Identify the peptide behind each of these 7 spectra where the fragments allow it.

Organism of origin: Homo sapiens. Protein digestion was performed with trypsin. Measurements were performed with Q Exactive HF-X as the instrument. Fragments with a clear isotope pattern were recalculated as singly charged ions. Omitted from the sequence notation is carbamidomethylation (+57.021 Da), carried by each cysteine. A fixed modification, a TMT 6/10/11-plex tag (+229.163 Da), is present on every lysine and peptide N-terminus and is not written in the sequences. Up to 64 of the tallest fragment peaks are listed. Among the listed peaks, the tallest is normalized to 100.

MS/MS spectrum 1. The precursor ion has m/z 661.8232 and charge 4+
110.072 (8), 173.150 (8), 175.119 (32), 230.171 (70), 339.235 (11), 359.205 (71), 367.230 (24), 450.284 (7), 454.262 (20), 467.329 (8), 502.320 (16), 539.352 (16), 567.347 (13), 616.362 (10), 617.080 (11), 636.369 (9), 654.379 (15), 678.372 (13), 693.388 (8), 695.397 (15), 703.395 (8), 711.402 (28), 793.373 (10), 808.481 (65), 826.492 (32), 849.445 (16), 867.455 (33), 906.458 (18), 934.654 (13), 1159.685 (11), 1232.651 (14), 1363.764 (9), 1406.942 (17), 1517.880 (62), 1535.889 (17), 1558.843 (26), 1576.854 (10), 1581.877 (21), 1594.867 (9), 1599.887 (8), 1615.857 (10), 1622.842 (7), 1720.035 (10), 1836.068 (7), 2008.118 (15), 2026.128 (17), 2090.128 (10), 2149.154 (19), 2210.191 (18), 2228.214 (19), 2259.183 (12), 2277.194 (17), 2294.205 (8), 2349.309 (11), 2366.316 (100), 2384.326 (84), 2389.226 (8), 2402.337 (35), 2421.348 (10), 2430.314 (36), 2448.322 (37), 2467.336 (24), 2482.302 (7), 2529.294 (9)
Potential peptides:
  HSLSGSS(ph)PGM(ox)KDIPRT(ph)PSR	80%
  HSLSGS(ph)SPGM(ox)KDIPRT(ph)PSR	15%
Organism: Homo sapiens
Annotation (best match):
175.119,y1
359.205,y3
793.373,y6
906.458,y7
367.230,b1
454.262,b2
567.347,b3
654.379,b4
711.402,b5
695.397,y6-H3PO4
808.481,y7-H3PO4
1581.877,y12-H3PO4
1615.857,y12-CH4SO
636.369,b4-H2O
693.388,b5-H2O
867.455,b7-H3PO4
339.235,a1
539.352,a3
110.072,H immonium
230.171,cleaved tag

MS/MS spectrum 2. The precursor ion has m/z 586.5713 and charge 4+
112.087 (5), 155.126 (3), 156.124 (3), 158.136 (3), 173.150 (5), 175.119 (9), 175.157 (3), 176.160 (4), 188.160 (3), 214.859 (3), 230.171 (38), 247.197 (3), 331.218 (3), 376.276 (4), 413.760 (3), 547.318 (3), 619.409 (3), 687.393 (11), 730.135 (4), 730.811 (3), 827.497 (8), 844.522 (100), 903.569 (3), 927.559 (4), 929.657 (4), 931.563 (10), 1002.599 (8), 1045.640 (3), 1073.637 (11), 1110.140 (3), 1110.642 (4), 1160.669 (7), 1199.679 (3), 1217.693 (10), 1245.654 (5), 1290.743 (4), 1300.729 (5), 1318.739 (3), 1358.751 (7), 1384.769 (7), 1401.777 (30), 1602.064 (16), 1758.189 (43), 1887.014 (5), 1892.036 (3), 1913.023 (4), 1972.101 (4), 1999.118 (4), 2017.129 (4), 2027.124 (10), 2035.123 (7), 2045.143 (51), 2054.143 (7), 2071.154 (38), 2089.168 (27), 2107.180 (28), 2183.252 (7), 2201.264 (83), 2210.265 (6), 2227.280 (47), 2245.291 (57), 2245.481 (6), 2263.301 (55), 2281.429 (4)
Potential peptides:
  TGGKEAASGTT(ph)PQKSR	95%
Mods: phosphorylation on T11
Formula: C87[13C]12H171N25[15N]3O34P
Organism: Homo sapiens
Annotation:
175.119,y1
619.409,y3
844.522,y5
331.218,b1
931.563,b5
1002.599,b6
1073.637,b7
1160.669,b8
1217.693,b9
1318.739,b10
827.497,y5-NH3
413.760,y5-H2O++
927.559,y6-H3PO4
1199.679,b9-H2O
1300.729,b10-H2O
1401.777,b11-H3PO4
903.569,a5
1045.640,a7
1290.743,a10
112.087,R-NH3 immonium
230.171,cleaved tag

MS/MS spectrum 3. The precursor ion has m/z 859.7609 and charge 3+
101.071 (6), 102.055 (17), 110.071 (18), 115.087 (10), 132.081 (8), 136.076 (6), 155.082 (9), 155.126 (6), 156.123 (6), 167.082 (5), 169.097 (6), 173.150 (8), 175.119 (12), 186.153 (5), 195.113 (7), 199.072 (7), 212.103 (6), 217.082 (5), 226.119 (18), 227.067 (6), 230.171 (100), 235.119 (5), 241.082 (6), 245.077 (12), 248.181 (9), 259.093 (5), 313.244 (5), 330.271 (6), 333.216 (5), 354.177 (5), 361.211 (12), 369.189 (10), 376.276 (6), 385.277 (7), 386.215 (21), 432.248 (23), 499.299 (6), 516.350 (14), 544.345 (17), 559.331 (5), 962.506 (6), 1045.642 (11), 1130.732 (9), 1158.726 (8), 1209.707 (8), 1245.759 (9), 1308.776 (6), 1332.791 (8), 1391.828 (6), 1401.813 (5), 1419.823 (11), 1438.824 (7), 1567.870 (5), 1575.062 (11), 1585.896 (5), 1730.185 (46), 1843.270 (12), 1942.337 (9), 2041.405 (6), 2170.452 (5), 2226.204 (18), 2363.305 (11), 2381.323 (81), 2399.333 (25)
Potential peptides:
  GLSSKNISSSPS(ph)VES(ph)LPGGR	65%
  GLSSKNISSS(ph)PSVES(ph)LPGGR	20%
Organism: Homo sapiens
Annotation (best match):
175.119,y1
386.215,y4
499.299,y5
1045.642,b6
1158.726,b7
1245.759,b8
1332.791,b9
1419.823,b10
369.189,y4-NH3
1401.813,b10-H2O
1585.896,b12-H3PO4
1130.732,a7
1391.828,a10
102.055,E immonium
230.171,cleaved tag

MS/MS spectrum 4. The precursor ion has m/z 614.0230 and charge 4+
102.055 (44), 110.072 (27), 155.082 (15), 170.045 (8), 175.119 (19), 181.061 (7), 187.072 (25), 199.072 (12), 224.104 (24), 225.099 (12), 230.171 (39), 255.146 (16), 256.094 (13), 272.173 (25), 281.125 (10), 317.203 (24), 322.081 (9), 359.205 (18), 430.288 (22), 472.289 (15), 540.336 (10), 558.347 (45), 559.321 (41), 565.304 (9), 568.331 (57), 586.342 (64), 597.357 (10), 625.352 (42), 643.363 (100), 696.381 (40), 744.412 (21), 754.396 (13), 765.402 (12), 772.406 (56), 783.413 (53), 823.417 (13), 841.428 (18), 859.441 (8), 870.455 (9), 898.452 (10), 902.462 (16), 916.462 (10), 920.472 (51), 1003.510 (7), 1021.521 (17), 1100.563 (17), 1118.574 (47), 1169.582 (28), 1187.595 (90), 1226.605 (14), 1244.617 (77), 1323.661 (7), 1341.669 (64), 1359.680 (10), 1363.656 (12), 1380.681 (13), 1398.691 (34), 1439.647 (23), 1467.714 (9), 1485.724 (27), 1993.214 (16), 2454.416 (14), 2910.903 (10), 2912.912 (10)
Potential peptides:
  SLS(ph)SGESGPGS(ph)PTHSHSLSPR	50%
  SLSS(ph)GESGPGS(ph)PTHSHSLSPR	50%
Organism: Homo sapiens
Annotation (best match):
175.119,y1
272.173,y2
359.205,y3
472.289,y4
559.321,y5
696.381,y6
783.413,y7
920.472,y8
1021.521,y9
1118.574,y10
1439.647,y13
317.203,b1
430.288,b2
255.146,y2-NH3
765.402,y7-H2O
902.462,y8-H2O
1003.510,y9-H2O
1100.563,y10-H2O
1187.595,y11-H3PO4
1244.617,y12-H3PO4
1341.669,y13-H3PO4
1398.691,y14-H3PO4
1485.724,y15-H3PO4
586.342,b4-H3PO4
643.363,b5-H3PO4
772.406,b6-H3PO4
859.441,b7-H3PO4
916.462,b8-H3PO4
155.082,int GP
187.072,int GE
225.099,int HS
322.081,int PGS(ph)
102.055,E immonium
110.072,H immonium
230.171,cleaved tag

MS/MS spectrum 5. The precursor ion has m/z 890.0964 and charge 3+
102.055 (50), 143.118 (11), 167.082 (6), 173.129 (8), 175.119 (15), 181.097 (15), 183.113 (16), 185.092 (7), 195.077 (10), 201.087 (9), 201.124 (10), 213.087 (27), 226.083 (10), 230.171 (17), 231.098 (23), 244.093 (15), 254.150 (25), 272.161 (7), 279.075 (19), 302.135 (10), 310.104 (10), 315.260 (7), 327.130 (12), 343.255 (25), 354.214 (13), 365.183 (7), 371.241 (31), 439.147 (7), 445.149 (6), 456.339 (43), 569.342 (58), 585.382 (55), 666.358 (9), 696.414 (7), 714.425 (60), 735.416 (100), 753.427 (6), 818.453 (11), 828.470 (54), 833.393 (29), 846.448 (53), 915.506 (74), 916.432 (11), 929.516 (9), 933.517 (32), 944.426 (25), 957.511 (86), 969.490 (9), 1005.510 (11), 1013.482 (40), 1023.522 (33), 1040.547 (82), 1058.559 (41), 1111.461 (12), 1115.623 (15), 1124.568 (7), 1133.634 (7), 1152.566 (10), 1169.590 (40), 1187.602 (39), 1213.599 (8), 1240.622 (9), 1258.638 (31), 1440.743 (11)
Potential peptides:
  LLEENETEAVTVPT(ph)PS(ph)PTPVR	95%
Mods: phosphorylation on T14 and phosphorylation on S16
Formula: C107[13C]4H185N26[15N]O44P2
Organism: Homo sapiens
Annotation:
175.119,y1
371.241,y3
569.342,y5
833.393,y7
1111.461,y9
343.255,b1
456.339,b2
585.382,b3
714.425,b4
828.470,b5
957.511,b6
1058.559,b7
1187.602,b8
1258.638,b9
354.214,y3-NH3
735.416,y7-H3PO4
916.432,y8-H3PO4
1013.482,y9-H3PO4
1213.599,y11-H3PO4
696.414,b4-H2O
1040.547,b7-H2O
1169.590,b8-H2O
1240.622,b9-H2O
1440.743,b11-H2O
315.260,a1
929.516,a6
173.129,int VT-CO
183.113,int VT-H2O
201.087,int EA
201.124,int VT
213.087,int ET-H2O
226.083,int EN-H2O
231.098,int ET
244.093,int EN
254.150,int AVT-H2O
272.161,int AVT
279.075,int PT(ph)
302.135,int TEA
102.055,E immonium
230.171,cleaved tag

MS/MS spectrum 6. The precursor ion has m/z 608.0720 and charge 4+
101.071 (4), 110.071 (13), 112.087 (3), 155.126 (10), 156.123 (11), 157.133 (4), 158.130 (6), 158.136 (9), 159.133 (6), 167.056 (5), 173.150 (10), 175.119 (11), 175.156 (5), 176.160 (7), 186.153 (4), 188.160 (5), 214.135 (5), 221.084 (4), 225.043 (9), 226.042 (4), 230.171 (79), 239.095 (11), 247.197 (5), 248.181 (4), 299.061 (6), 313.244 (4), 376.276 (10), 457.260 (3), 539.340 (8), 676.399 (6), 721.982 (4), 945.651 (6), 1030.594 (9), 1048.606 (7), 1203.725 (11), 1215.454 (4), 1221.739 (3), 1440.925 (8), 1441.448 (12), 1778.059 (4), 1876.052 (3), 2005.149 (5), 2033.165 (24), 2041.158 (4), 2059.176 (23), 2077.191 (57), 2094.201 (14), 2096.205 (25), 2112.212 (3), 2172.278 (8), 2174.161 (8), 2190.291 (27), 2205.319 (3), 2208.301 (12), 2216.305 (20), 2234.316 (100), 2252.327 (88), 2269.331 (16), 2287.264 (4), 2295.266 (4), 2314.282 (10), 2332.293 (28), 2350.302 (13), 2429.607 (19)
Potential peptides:
  GTS(ph)KTDS(ph)KTHYK	20%
  GT(ph)SKTDS(ph)KTHYK	20%
  GTS(ph)KTDSKT(ph)HYK	15%
  GT(ph)SKTDSKT(ph)HYK	15%
Annotation (best match):
376.276,y1
539.340,y2
676.399,y3
1203.725,y6-H3PO4
457.260,b3-H3PO4
1030.594,b6-H3PO4
110.071,H immonium
230.171,cleaved tag

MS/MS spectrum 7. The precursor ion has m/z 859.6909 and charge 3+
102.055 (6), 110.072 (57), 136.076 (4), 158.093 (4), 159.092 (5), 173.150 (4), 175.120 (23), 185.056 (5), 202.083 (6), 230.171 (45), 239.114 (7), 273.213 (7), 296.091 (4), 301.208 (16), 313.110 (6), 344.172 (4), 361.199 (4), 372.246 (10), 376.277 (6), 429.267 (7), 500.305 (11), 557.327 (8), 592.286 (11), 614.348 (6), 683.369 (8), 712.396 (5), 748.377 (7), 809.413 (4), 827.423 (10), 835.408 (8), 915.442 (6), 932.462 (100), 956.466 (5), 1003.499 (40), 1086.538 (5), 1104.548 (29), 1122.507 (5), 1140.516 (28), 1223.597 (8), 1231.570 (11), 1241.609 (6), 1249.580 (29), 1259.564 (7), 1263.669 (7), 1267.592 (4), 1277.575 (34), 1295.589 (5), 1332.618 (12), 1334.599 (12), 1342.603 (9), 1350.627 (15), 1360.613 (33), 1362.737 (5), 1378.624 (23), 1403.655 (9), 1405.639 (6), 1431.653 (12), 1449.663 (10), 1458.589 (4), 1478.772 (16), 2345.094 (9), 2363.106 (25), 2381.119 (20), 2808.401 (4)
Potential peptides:
  AAGAGGS(ph)GSES(ph)DHTAPSGVGSSWR	60%
  AAGAGGSGS(ph)ES(ph)DHTAPSGVGSSWR	35%
Organism: Homo sapiens
Annotation (best match):
175.120,y1
361.199,y2
592.286,y5
748.377,y7
835.408,y8
932.462,y9
1003.499,y10
1104.548,y11
1241.609,y12
301.208,b1
372.246,b2
429.267,b3
500.305,b4
557.327,b5
614.348,b6
158.093,y1-NH3
344.172,y2-NH3
915.442,y9-NH3
1086.538,y11-H2O
1223.597,y12-H2O
683.369,b7-H3PO4
827.423,b9-H3PO4
956.466,b10-H3PO4
273.213,a1
239.114,int HT
102.055,E immonium
110.072,H immonium
159.092,W immonium
230.171,cleaved tag